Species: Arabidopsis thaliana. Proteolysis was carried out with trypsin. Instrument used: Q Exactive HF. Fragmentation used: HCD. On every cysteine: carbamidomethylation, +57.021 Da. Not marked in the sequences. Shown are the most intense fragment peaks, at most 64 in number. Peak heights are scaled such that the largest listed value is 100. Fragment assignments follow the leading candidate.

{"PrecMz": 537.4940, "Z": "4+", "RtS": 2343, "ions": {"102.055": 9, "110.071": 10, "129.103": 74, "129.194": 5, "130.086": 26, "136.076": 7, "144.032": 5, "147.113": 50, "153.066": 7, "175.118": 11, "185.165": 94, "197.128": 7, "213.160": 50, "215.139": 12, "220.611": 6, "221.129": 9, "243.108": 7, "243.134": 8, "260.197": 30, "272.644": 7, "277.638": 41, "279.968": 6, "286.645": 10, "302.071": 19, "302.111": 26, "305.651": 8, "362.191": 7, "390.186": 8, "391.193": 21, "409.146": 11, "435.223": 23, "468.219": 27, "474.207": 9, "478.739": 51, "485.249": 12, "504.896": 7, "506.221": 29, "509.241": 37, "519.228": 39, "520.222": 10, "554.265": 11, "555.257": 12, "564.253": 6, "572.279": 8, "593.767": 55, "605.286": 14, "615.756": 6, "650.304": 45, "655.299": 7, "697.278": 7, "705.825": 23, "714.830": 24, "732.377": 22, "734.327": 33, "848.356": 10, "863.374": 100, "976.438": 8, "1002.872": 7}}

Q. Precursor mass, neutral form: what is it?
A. The value is 2145.947 Da, the product of (m/z − 1.00728) and 4.

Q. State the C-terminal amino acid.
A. Lysine, i.e. K.

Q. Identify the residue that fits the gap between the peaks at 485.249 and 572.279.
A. Peak-to-peak difference 87.030; matches serine (S), residue mass 87.032.

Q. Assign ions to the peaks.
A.
147.113 y1 +K
260.197 y2 +L
732.377 y6
435.223 y7(2+) +H
478.739 y8(2+) +S
593.767 y10(2+) +DD
650.304 y11(2+) +L
714.830 y12(2+) +E
485.249 b4
572.279 b5 +S
286.645 b5(2+)
848.356 b7 +M[Oxidation]E
129.103 y1-18
130.086 y1-17
705.825 y12-18(2+)
468.219 b4-17
554.265 b5-18
555.257 b5-17
277.638 b5-18(2+)
102.055 Imm-E
110.071 Imm-H

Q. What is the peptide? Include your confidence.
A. KNQNSM[Oxidation]ELDDSHDEEVLK
Confidence in the match: 99%
Likely also present: VLEEVDTDR, 2+, precursor 538.27. Ions: y1 175.118, b2 213.160, y3 391.193, y4 506.221, y5 605.286, y6 734.327, y7 863.374